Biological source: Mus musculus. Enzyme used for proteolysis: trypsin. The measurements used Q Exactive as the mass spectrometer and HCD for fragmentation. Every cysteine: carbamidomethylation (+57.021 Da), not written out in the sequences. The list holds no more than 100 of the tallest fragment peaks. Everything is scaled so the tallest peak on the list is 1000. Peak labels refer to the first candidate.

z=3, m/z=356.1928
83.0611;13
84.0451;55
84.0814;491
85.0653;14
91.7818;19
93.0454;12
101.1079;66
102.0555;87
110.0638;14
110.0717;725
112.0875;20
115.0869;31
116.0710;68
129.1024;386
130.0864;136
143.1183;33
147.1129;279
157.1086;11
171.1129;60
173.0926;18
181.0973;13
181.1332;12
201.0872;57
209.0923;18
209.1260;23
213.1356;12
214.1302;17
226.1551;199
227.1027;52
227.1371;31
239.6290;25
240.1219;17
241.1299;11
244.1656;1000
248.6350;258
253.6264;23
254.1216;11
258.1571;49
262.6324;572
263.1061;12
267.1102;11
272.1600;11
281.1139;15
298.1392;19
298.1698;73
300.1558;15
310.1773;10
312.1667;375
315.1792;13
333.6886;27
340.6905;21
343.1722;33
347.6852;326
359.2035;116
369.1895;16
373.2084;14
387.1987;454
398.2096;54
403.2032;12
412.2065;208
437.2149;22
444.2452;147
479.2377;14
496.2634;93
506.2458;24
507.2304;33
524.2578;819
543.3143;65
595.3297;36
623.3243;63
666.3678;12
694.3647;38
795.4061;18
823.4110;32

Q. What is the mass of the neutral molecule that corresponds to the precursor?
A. By the relation M = (m/z − 1.00728) × 3, M is 1065.557 Da.

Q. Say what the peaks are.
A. 84.0451: E-H2O immonium, 84.0814: K-NH3 immonium, 101.1079: K immonium, 102.0555: E immonium, 110.0717: H immonium, 112.0875: R-NH3 immonium, 129.1024: y1-H2O, 130.0864: y1-NH3, 143.1183: int VA-CO, 147.1129: y1, 171.1129: int VA, 173.0926: int AE-CO, 201.0872: int AE, 209.0923: int EP-H2O, 226.1551: y2-H2O, 227.1027: int EP, 227.1371: y2-NH3, 241.1299: b2-NH3, 244.1656: y2, 253.6264: b4-H2O^2+, 254.1216: b4-NH3^2+, 258.1571: b2, 262.6324: b4^2+, 267.1102: int EH, 272.1600: y5^2+, 298.1392: int AEP, 300.1558: int VAE, 312.1667: b5^2+, 340.6905: y6^2+, 347.6852: b6^2+, 359.2035: a3, 369.1895: b3-H2O, 373.2084: y3, 387.1987: b3, 403.2032: b7-H2O^2+, 412.2065: b7^2+, 437.2149: int EHVA, 444.2452: y4, 496.2634: a4, 506.2458: b4-H2O, 507.2304: b4-NH3, 524.2578: b4, 543.3143: y5, 595.3297: a5, 623.3243: b5, 666.3678: a6, 694.3647: b6, 795.4061: a7, 823.4110: b7

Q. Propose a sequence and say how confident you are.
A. RTEHVAEPK (confidence 99%)

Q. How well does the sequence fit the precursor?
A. -0.1 ppm, based on a calculated m/z of 356.1928.